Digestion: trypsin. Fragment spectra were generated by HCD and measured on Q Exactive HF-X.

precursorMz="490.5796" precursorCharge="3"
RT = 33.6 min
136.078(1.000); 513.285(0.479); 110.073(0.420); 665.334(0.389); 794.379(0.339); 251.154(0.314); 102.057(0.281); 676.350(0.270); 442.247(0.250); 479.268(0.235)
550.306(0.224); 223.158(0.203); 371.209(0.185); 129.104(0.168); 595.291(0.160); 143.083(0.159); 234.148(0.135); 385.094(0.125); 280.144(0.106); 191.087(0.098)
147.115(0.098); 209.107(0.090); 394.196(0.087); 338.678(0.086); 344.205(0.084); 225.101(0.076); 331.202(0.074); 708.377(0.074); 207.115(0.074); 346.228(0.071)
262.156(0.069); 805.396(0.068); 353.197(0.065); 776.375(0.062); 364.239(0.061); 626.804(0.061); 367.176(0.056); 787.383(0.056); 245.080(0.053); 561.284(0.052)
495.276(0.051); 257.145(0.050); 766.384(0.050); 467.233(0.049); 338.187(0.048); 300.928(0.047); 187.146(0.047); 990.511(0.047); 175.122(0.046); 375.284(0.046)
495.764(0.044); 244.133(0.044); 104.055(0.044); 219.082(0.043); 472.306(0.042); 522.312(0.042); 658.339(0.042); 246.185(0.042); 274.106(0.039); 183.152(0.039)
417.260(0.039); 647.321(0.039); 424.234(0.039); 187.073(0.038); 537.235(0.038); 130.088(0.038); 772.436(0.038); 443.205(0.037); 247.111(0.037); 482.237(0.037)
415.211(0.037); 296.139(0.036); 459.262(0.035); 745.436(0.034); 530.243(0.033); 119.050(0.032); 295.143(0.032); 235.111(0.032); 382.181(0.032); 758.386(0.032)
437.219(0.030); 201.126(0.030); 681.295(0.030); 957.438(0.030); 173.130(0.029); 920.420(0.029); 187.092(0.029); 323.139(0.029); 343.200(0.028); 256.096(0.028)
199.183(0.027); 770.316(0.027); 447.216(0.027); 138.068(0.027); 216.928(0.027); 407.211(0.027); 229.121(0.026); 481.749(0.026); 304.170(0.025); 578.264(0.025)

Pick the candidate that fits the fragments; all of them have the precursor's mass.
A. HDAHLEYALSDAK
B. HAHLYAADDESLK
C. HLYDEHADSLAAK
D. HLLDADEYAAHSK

Answer: D (HLLDADEYAAHSK).

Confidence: confident
Labelled peaks:
| m/z | ion |
|---|---|
| 102.057 | Imm-E |
| 110.073 | Imm-H |
| 129.104 | y1-H2O |
| 130.088 | y1-NH3 |
| 136.078 | Imm-Y |
| 143.083 | AA internal |
| 147.115 | y1 |
| 187.073 | DA internal |
| 201.126 | LD-CO internal |
| 207.115 | YA-CO internal |
| 209.107 | AH internal |
| 223.158 | a2 |
| 225.101 | HS internal |
| 229.121 | LD internal |
| 234.148 | y2 |
| 235.111 | YA internal |
| 245.080 | DE internal |
| 251.154 | b2 |
| 257.145 | y5²⁺ |
| 280.144 | AAH internal |
| 296.139 | AHS internal |
| 338.678 | y6²⁺ |
| 346.228 | b3-H2O |
| 353.197 | y3-H2O |
| 364.239 | b3 |
| 367.176 | AAHS internal |
| 371.209 | y3 |
| 394.196 | y7-H2O²⁺ |
| 424.234 | y4-H2O |
| 442.247 | y4 |
| 479.268 | b4 |
| 495.276 | y5-H2O |
| 513.285 | y5 |
| 522.312 | a5 |
| 550.306 | b5 |
| 647.321 | b6-H2O |
| 658.339 | y6-H2O |
| 665.334 | b6 |
| 676.350 | y6 |
| 766.384 | a7 |
| 776.375 | b7-H2O |
| 787.383 | y7-H2O |
| 794.379 | b7 |
| 805.396 | y7 |
| 920.420 | y8 |
| 957.438 | b8 |